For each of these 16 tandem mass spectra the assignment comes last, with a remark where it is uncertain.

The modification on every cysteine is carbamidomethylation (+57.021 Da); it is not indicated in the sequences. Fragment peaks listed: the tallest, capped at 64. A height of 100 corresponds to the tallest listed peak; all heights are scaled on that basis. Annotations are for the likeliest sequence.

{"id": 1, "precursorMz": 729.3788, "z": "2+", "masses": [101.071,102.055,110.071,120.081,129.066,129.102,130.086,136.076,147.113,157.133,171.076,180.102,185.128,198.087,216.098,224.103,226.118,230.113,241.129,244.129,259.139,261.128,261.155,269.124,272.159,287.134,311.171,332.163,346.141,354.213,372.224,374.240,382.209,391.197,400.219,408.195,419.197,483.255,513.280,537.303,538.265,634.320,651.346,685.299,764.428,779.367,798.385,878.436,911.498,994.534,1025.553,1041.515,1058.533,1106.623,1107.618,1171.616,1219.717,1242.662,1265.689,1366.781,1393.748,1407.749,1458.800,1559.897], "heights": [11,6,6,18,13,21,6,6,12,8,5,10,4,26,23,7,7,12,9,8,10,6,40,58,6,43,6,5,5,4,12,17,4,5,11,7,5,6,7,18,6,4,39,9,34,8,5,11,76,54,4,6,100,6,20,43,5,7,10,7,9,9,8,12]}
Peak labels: 147.113: y1 | 261.155: y2 | 374.240: y3 | 537.303: y4 | 651.346: y5 | 764.428: y6 | 911.498: y7 | 129.066: b2 | 216.098: b3 | 129.102: y1-H2O | 130.086: y1-NH3 | 244.129: y2-NH3 | 634.320: y5-NH3 | 198.087: b3-H2O | 101.071: a2 | 391.197: LNY internal | 538.265: FLNY internal | 120.081: imm. F | 136.076: imm. Y
Peptide: GASN(deam)SKFLNYLNK as its M+1 isotope - highly likely, 90%
Molecular formula: C65H101N17O21 | Residues the ladder does not order: G1-A2, N4-K6

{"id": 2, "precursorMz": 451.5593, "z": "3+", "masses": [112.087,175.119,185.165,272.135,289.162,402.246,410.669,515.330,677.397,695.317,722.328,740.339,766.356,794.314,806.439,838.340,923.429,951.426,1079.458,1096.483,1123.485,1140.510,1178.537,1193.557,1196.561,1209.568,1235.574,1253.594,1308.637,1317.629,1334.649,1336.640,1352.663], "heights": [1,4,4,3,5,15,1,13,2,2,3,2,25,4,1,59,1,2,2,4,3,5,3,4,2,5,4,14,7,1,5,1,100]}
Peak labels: 175.119: y1 | 289.162: y2 | 402.246: y3 | 515.330: y4 | 1140.510: y9 | 1253.594: y10 | 838.340: b7 | 951.426: b8 | 272.135: y2-NH3 | 1123.485: y9-NH3 | 1235.574: y10-H2O | 185.165: a2 | 923.429: a8 | 1352.663: parent | 112.087: imm. R-NH3
Peptide: VINTWADIINR with a calcium ion in place of two protons (+37.947 Da) (unlocalised) - highly likely, 90%

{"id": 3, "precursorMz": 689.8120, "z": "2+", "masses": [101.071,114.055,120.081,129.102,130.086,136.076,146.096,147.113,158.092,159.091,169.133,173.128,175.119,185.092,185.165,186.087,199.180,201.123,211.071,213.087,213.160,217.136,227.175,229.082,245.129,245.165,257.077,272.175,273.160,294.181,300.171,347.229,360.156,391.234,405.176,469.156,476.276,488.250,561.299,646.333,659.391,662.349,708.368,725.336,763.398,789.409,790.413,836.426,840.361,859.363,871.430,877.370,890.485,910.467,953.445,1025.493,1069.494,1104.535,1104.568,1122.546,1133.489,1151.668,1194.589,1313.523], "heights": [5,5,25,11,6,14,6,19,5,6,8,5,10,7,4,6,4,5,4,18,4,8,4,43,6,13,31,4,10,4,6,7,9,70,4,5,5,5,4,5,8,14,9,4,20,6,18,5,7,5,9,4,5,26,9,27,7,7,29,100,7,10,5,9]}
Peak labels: 147.113: y1 | 347.229: y3 | 476.276: y4 | 662.349: y5 | 763.398: y6 | 910.467: y7 | 1025.493: y8 | 1122.546: y9 | 257.077: b2 | 469.156: b4 | 129.102: y1-H2O | 130.086: y1-NH3 | 1104.535: y9-H2O | 114.055: a1 | 229.082: a2 | 173.128: TV-CO internal | 185.092: DP-CO internal | 201.123: TV internal | 213.087: DP internal | 360.156: PDF internal | 120.081: imm. F | 159.091: imm. W
Peptide: (+26)-DDPDFTWETVK - highly likely, 85%
Residues the ladder does not order: D1-D2, T9-V10

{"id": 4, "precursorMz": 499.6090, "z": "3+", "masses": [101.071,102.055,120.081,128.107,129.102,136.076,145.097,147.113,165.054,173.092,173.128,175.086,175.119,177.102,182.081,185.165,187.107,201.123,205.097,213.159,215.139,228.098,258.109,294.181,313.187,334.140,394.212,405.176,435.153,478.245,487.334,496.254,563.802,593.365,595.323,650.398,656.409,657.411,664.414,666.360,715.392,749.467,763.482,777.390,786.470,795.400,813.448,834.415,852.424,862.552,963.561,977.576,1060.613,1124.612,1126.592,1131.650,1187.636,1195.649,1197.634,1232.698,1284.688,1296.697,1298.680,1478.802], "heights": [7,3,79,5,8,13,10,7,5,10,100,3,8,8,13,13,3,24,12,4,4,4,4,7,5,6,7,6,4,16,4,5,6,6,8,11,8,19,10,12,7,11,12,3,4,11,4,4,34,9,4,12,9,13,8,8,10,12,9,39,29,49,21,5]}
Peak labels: nothing assigned
Peptide: no reliable match

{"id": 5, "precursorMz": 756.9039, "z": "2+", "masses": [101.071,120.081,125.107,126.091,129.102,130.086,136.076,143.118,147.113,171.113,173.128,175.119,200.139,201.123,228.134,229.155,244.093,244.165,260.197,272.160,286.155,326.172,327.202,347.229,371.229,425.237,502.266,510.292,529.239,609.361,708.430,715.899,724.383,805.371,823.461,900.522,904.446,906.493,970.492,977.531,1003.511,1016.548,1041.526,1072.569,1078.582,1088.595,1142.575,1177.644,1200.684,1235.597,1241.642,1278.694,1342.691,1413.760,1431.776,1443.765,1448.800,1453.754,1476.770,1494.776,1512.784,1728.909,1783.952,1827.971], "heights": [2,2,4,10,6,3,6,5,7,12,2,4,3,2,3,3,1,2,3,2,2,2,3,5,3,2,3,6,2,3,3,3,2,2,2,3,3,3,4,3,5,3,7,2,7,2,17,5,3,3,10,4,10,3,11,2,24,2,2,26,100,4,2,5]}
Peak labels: 147.113: y1 | 260.197: y2 | 347.229: y3 | 510.292: y4 | 609.361: y5 | 708.430: y6 | 823.461: y7 | 970.492: y8 | 1041.526: y9 | 1142.575: y10 | 1241.642: y11 | 1342.691: y12 | 171.113: b1 | 272.160: b2 | 371.229: b3 | 805.371: b7 | 904.446: b8 | 1003.511: b9 | 129.102: y1-H2O | 130.086: y1-NH3 | 906.493: y8-CH4SO | 977.531: y9-CH4SO | 1078.582: y10-CH4SO | 1177.644: y11-CH4SO | 1278.694: y12-CH4SO | 1235.597: b11-H2O | 143.118: a1 | 244.165: a2 | 136.076: imm. Y
Peptide: (ac)-KTVTAM(ox)DVVYSLK - highly likely, 90%
Molecular formula: C67H113N15O22S | Source protein: Histone H4 (LOC104241110, A0A1U7XTQ5) | Protein positions: 80-92 | Residues the ladder does not order: none

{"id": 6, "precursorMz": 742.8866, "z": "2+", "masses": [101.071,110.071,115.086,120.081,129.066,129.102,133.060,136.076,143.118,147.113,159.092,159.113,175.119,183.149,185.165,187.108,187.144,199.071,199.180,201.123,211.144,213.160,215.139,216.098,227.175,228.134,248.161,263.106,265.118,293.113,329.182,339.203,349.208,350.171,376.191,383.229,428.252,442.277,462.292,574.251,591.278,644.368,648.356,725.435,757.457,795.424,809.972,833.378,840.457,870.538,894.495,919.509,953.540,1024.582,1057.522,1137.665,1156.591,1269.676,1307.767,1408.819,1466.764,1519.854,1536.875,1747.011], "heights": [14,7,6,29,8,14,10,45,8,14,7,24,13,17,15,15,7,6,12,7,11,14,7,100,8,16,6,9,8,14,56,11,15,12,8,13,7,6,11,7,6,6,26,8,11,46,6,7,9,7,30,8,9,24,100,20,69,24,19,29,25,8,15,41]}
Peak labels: 147.113: y1 | 248.161: y2 | 349.208: y3 | 462.292: y4 | 648.356: y6 | 795.424: y7 | 894.495: y8 | 1057.522: y9 | 1156.591: y10 | 1269.676: y11 | 216.098: b2 | 329.182: b3 | 428.252: b4 | 591.278: b5 | 129.102: y1-H2O | 199.071: b2-NH3 | 574.251: b5-NH3 | 185.165: LV-CO internal | 187.144: IT-CO internal | 213.160: LV internal | 215.139: IT internal | 228.134: NL internal | 263.106: VM(diox) internal | 376.191: LVM(diox) internal | 120.081: imm. F
Peptide: TNLVM(diox)VFGEITTK - highly likely, 90%
Molecular formula: C65H109N15O22S | Residues the ladder does not order: T1-N2, G8-E9

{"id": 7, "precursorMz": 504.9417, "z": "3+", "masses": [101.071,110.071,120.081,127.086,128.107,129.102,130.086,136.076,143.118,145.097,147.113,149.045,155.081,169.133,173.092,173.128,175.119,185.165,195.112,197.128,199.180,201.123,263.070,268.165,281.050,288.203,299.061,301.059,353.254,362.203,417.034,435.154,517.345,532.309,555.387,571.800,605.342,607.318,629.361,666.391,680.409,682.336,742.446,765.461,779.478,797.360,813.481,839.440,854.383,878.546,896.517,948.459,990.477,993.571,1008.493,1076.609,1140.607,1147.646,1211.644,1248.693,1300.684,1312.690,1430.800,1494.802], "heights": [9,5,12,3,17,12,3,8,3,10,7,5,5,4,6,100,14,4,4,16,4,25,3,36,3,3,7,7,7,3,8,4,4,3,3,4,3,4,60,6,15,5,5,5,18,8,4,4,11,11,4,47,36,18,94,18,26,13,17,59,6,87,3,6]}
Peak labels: 175.119: y1 | 517.345: y4 | 680.409: y5 | 779.478: y6 | 878.546: y7 | 993.571: y8 | 1140.607: y9 | 1211.644: y10 | 1312.690: y11 | 201.123: b2 | 1076.609: y9-CH4SO | 1147.646: y10-CH4SO | 1248.693: y11-CH4SO | 173.128: a2 | 435.154: TAM(ox)D internal | 136.076: imm. Y
Peptide: TVTAM(ox)DVVYSLK(me)R - highly likely, 85%
Molecular formula: C66H113N17O21S | Source protein: Histone H4 (LOC104241110, A0A1U7XTQ5) | Protein positions: 81-93 | Residues the ladder does not order: T1-V2, S10-K12

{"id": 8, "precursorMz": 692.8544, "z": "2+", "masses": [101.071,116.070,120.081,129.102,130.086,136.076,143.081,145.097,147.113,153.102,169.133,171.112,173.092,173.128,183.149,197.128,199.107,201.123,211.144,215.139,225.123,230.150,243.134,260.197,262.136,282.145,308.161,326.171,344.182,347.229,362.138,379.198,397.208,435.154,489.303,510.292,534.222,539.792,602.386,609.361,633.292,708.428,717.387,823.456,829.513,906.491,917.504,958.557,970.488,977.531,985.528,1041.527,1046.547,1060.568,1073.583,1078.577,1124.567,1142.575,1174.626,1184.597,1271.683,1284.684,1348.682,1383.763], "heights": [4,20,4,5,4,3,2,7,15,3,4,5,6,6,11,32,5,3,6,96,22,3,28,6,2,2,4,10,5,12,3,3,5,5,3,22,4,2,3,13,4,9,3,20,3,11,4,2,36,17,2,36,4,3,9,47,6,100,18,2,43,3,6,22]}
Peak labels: 147.113: y1 | 260.197: y2 | 347.229: y3 | 510.292: y4 | 609.361: y5 | 708.428: y6 | 823.456: y7 | 970.488: y8 | 1041.527: y9 | 1142.575: y10 | 243.134: b2 | 344.182: b3 | 129.102: y1-H2O | 130.086: y1-NH3 | 906.491: y8-CH4SO | 977.531: y9-CH4SO | 1078.577: y10-CH4SO | 1124.567: y10-H2O | 225.123: b2-H2O | 326.171: b3-H2O | 397.208: b4-H2O | 116.070: a1 | 215.139: a2 | 145.097: TA-CO internal | 173.092: TA internal | 173.128: VT-CO internal | 201.123: VT internal | 362.138: M(ox)DV internal | 435.154: TAM(ox)D internal | 136.076: imm. Y
Peptide: (ac)-TVTAM(ox)DVVYSLK - more likely than not, 80%

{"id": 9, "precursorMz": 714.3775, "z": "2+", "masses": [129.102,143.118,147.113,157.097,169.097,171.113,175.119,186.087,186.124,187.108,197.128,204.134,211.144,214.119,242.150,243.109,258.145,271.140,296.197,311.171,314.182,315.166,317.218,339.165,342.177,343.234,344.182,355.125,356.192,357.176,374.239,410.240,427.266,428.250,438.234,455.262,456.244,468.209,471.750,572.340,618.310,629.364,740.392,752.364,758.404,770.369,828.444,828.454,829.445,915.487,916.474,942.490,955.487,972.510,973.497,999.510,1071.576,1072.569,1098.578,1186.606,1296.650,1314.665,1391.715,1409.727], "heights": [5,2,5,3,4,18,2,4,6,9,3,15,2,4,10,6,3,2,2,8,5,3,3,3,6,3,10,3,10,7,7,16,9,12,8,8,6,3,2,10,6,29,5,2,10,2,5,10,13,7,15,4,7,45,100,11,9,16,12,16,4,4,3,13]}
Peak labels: 147.113: y1 | 204.134: y2 | 317.218: y3 | 374.239: y4 | 572.340: y6 | 629.364: y7 | 758.404: y8 | 829.445: y9 | 916.474: y10 | 973.497: y11 | 1072.569: y12 | 1186.606: y13 | 1314.665: y15 | 171.113: b2 | 242.150: b3 | 356.192: b4 | 455.262: b5 | 129.102: y1-H2O | 186.124: y2-H2O | 187.108: y2-NH3 | 740.392: y8-H2O | 955.487: y11-H2O | 1296.650: y15-H2O | 339.165: b4-NH3 | 438.234: b5-NH3 | 143.118: a2 | 427.266: a5 | 157.097: VG internal | 186.087: AN internal | 214.119: NV internal | 243.109: GAN internal | 271.140: NVG internal | 315.166: VGSA internal | 342.177: GANV internal
Peptide: LGANVGSAQ(deam)GPTGLGK - almost certain, 99%
Molecular formula: C60H102N18O22 | Residues the ladder does not order: P11-T12

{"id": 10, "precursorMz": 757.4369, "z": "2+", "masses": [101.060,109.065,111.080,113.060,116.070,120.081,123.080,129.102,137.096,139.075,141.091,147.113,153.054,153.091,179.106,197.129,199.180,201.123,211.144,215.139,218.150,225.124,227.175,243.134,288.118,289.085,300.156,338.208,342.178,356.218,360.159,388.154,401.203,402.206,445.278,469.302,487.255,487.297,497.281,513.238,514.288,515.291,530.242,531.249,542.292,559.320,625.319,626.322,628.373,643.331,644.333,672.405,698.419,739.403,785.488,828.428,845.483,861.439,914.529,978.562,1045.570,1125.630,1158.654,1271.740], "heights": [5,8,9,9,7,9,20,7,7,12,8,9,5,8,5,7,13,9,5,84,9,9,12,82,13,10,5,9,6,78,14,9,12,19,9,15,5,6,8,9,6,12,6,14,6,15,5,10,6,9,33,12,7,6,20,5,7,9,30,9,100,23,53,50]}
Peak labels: 147.113: y1 | 218.150: y2 | 445.278: y4 | 559.320: y5 | 672.405: y6 | 785.488: y7 | 914.529: y8 | 1045.570: y9 | 1158.654: y10 | 1271.740: y11 | 243.134: b2 | 356.218: b3 | 469.302: b4 | 129.102: y1-H2O | 201.123: y2-NH3 | 542.292: y5-NH3 | 514.288: y9-H2O++ | 225.124: b2-H2O | 338.208: b3-H2O | 116.070: a1 | 215.139: a2 | 199.180: LI-CO internal | 227.175: LI internal | 342.178: INN internal | 487.255: LIME internal
Peptide: (ac)-TVLIMELINNIAK - more likely than not, 70%

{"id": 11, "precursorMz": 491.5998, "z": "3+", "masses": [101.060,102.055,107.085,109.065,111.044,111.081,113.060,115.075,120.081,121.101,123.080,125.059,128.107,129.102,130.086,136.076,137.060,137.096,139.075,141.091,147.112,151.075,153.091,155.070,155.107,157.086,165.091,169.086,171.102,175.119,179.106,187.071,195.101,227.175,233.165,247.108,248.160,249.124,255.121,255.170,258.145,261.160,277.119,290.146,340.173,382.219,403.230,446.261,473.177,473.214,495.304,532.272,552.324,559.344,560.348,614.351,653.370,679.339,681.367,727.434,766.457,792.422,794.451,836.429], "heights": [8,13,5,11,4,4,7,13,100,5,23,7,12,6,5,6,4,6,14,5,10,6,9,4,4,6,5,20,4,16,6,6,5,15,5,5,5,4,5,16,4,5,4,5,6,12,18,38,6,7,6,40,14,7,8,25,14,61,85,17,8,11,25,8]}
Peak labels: 175.119: y1 | 290.146: y2 | 403.230: y3 | 532.272: y4 | 679.339: y5 | 340.173: y5++ | 792.422: y6 | 382.219: b3 | 495.304: b4 | 552.324: b5 | 681.367: b6 | 794.451: b7 | 653.370: a6 | 766.457: a7 | 187.071: GE internal | 233.165: IF-CO internal | 249.124: FE-CO internal | 261.160: IF internal | 277.119: FE internal | 102.055: imm. E | 120.081: imm. F
Peptide: (+26)-RAQLGEIFELDR - more likely than not, 70%

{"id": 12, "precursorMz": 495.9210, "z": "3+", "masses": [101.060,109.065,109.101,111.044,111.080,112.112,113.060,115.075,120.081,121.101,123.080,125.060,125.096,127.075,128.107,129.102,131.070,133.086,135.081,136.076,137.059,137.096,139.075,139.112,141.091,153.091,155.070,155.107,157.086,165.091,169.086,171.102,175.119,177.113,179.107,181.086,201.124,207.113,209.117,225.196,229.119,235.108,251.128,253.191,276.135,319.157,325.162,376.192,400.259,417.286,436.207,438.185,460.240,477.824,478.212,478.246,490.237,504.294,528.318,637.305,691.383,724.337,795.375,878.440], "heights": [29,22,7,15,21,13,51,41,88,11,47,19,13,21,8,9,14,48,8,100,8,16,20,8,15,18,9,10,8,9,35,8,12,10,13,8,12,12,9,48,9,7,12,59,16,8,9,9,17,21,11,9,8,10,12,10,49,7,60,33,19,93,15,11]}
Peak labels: 175.119: y1 | 376.192: y3 | 490.237: y4 | 637.305: y5 | 319.157: y5++ | 724.337: y6 | 795.375: y7 | 253.191: b2 | 400.259: b3 | 528.318: b4 | 691.383: b5 | 112.112: a1 | 225.196: a2 | 207.113: YA-CO internal | 235.108: YA internal | 276.135: FQ internal | 120.081: imm. F | 136.076: imm. Y
Peptide: (+26)-LIFQYASFNNSR - highly likely, 85%
Residues the ladder does not order: L1-I2, N10-S11

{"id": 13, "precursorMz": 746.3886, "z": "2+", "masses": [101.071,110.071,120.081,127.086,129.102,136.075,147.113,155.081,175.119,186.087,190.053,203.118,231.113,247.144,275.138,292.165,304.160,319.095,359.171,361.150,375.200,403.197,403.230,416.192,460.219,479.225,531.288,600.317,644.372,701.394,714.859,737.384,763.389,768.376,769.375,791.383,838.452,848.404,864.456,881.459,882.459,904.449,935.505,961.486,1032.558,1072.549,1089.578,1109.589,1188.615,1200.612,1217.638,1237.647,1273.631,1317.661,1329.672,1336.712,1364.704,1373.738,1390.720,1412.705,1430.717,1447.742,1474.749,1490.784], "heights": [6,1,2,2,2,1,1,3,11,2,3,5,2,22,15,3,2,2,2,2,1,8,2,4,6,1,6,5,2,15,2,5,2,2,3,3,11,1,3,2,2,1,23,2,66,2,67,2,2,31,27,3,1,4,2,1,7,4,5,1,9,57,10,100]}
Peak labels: 175.119: y1 | 304.160: y2 | 403.230: y3 | 531.288: y4 | 644.372: y5 | 701.394: y6 | 838.452: y7 | 935.505: y8 | 1032.558: y9 | 1089.578: y10 | 1217.638: y11 | 1364.704: y12 | 275.138: b2 | 403.197: b3 | 460.219: b4 | 791.383: b7 | 848.404: b8 | 961.486: b9 | 1188.615: b11 | 1317.661: b12 | 1072.549: y10-NH3 | 1200.612: y11-NH3 | 600.317: y11-H2O++ | 416.192: b8-NH3++ | 247.144: a2 | 375.200: a3 | 763.389: a7 | 737.384: parent-H2O++ | 127.086: GP-CO internal | 155.081: GP internal | 186.087: QG internal | 101.071: imm. Q | 110.071: imm. H | 120.081: imm. F
Peptide: (+26)-TFQGPPHGIQVER - more likely than not, 80%

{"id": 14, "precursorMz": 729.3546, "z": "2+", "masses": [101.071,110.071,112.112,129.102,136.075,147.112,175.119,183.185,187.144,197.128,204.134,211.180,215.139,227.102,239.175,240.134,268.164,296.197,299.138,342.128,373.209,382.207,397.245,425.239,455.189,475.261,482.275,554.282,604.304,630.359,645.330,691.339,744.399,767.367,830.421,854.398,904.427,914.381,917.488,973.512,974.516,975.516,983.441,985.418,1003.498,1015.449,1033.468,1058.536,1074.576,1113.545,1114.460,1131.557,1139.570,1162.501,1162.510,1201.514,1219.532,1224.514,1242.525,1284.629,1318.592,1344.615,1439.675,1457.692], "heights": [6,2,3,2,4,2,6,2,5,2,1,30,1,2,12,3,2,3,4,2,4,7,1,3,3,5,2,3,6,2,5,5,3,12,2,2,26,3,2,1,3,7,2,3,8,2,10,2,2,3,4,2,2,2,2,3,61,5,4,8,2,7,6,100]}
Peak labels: 175.119: y1 | 475.261: y4 | 604.304: y5 | 767.367: y6 | 904.427: y7 | 1033.468: y8 | 1162.510: y9 | 1219.532: y10 | 1318.592: y11 | 239.175: b2 | 296.197: b3 | 425.239: b4 | 554.282: b5 | 691.339: b6 | 854.398: b7 | 983.441: b8 | 1015.449: y8-H2O | 1201.514: y10-H2O | 112.112: a1 | 211.180: a2 | 397.245: a4 | 1457.692: parent | 101.071: imm. Q | 110.071: imm. H | 136.075: imm. Y
Peptide: (+26)-IVGEEHYETAQR - about even, 50%

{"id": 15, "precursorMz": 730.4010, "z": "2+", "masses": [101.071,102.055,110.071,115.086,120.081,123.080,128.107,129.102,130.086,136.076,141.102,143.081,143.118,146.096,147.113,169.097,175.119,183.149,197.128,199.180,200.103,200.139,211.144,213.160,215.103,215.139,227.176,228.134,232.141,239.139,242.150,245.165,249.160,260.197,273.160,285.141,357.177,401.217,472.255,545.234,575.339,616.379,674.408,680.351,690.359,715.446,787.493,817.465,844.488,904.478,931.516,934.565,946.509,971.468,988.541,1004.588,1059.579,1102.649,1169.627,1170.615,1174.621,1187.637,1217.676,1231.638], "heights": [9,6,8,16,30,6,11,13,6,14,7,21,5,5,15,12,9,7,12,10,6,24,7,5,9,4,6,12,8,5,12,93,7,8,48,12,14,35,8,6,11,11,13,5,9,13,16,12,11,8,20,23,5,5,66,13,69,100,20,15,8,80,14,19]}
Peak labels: 175.119: y1 | 232.141: y2 | 616.379: y6 | 715.446: y7 | 844.488: y8 | 931.516: y9 | 988.541: y10 | 1059.579: y11 | 1187.637: y12 | 273.160: b2 | 401.217: b3 | 472.255: b4 | 1169.627: y12-H2O | 1170.615: y12-NH3 | 146.096: a1 | 245.165: a2 | 199.180: LL-CO internal | 200.103: QA internal | 200.139: VQ-CO internal | 227.176: LL internal | 228.134: VQ internal | 101.071: imm. Q | 102.055: imm. E | 120.081: imm. F
Peptide: (+26)-FVQAGSEVSALLGR - more likely than not, 75%

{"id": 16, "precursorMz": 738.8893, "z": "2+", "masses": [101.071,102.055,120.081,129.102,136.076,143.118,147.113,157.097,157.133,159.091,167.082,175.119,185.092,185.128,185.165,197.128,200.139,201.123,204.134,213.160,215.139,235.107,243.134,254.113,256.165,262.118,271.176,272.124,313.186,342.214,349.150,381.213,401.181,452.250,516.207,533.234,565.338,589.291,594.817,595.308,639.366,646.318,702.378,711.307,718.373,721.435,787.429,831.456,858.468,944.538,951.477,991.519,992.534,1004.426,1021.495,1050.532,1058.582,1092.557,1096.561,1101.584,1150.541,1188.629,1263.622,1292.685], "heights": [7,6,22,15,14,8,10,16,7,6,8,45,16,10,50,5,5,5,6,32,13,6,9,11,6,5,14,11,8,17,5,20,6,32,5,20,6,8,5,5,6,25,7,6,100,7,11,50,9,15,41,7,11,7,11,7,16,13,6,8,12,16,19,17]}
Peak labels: 147.113: y1 | 718.373: y8 | 831.456: y9 | 944.538: y10 | 1058.582: y11 | 1292.685: y13 | 185.092: b2 | 272.124: b3 | 533.234: b5 | 646.318: b6 | 129.102: y1-H2O | 200.139: y2-H2O | 201.123: y2-NH3 | 271.176: y3-H2O | 1188.629: y12-NH3 | 594.817: y12-NH3++ | 167.082: b2-H2O | 254.113: b3-H2O | 401.181: b4-H2O | 516.207: b5-NH3 | 157.097: a2 | 235.107: SF internal | 262.118: FN internal | 349.150: SFN internal | 120.081: imm. F
Peptide: (ac)-AASFNIIPSSTGAAK - more likely than not, 80%

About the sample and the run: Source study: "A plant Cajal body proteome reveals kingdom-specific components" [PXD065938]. Sample origin: Nicotiana benthamiana. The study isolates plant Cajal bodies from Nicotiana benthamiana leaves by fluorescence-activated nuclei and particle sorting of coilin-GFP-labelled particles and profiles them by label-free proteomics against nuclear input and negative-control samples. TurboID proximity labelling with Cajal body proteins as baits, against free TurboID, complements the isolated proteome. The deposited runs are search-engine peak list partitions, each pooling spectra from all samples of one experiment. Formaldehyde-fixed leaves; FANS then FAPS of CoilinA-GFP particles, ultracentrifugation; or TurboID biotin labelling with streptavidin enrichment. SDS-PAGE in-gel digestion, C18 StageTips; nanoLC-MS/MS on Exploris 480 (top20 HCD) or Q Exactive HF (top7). Proteins were proteolysed with trypsin. Charge deconvolution was applied to those fragments whose charge was readable.